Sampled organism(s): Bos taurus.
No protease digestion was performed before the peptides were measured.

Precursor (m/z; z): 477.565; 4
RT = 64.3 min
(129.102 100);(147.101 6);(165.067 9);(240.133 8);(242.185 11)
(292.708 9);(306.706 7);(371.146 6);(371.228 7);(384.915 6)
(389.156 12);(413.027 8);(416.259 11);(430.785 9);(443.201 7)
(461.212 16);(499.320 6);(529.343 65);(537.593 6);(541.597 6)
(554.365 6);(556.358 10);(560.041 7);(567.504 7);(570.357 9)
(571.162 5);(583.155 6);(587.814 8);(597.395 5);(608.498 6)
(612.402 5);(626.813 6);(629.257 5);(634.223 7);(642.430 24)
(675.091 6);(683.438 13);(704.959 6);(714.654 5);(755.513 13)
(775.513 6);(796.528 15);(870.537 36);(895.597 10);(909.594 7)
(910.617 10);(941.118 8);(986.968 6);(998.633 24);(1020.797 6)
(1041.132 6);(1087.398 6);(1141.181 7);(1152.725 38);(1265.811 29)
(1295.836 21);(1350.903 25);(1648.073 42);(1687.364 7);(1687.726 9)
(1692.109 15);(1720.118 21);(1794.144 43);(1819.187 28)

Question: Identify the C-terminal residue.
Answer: The residue is alanine (A).

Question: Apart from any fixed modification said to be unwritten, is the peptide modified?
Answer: No, none to report.

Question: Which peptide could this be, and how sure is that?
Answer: LKEKIALLKDLLLRAVA (0.99)

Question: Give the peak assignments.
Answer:
ion	m/z
y4	416.259
y5	529.343
y6	642.430
y7	755.513
y8	870.537
y9	998.633
y10^2	556.358
y12	1295.836
y13^2	704.959
y16	1794.144
b2	242.185
b3	371.228
b4	499.320
b5	612.402
b5^2	306.706
b6	683.438
b7	796.528
b10	1152.725
b10^3	384.915
b11	1265.811
b14	1648.073
b16^2	909.594

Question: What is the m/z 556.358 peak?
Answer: mz=556.358; ion=y10^2; description=the last 10 residues (LKDLLLRAVA), charge 2+

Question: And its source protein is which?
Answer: Syntaxin-8 (STX8, Q3T075), residues 51 to 67.

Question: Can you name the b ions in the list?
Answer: b2, b3, b4, b5, b6, b7, b10, b11, b14 and b16.

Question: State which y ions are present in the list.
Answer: y4, y5, y6, y7, y8, y9, y10, y12, y13 and y16.